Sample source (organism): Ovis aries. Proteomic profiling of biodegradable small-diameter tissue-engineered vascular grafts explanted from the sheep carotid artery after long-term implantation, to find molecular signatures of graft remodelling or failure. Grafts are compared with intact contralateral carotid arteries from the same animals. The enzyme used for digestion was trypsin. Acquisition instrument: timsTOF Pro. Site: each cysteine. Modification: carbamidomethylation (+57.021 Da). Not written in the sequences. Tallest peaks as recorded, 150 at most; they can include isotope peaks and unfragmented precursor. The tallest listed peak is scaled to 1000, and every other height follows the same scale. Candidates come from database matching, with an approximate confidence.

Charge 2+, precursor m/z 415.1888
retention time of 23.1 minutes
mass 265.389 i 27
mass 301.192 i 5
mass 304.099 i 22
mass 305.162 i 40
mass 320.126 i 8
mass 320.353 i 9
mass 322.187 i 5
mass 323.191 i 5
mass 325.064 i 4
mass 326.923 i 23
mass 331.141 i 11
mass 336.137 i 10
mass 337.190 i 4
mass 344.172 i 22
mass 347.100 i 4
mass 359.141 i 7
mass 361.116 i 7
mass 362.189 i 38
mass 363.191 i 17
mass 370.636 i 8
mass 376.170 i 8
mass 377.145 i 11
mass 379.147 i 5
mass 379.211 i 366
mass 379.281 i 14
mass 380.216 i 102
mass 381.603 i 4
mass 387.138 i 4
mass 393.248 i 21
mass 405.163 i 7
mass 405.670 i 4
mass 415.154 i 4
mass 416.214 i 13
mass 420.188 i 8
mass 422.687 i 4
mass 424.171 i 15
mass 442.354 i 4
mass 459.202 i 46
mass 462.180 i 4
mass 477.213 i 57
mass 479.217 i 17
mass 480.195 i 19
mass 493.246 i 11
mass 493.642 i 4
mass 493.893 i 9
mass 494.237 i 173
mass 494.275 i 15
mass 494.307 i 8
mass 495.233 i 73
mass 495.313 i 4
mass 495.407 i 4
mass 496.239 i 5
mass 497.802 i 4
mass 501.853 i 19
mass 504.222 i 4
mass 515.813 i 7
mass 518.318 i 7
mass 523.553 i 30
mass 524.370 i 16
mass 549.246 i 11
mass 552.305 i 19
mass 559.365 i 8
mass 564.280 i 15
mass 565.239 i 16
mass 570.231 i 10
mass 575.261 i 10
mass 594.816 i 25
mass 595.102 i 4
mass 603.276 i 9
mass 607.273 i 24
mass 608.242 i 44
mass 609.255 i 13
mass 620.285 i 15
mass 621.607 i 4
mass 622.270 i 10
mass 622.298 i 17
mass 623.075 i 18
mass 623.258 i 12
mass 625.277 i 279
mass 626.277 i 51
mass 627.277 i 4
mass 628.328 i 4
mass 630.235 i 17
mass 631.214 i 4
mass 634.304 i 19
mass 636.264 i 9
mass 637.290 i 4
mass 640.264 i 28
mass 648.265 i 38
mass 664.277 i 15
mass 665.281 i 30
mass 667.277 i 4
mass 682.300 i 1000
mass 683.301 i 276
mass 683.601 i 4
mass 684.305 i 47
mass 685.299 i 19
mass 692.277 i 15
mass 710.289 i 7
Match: FGMDGFR
How sure: 99%
Modifications: none; Monoisotopic mass: 828.3589 Da; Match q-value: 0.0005; Measured neutral mass: 828.363 Da; Residues whose order the peaks leave open: F6-R7
Annotated peaks: 305.162 is y2-NH3 | 320.126 is int DGF | 322.187 is y2 | 336.137 is b3 | 361.116 is int GMDG | 362.189 is y3-NH3 | 363.191 is y3-NH3 13C | 379.211 is y3 | 380.216 is y3 13C | 477.213 is y4-NH3 | 494.237 is y4 | 607.273 is y5-H2O | 608.242 is y5-NH3 | 625.277 is y5 | 626.277 is y5 13C | 627.277 is y5 13C2 | 664.277 is y6-H2O | 665.281 is y6-NH3 | 682.300 is y6 | 683.301 is y6 13C | 684.305 is y6 13C2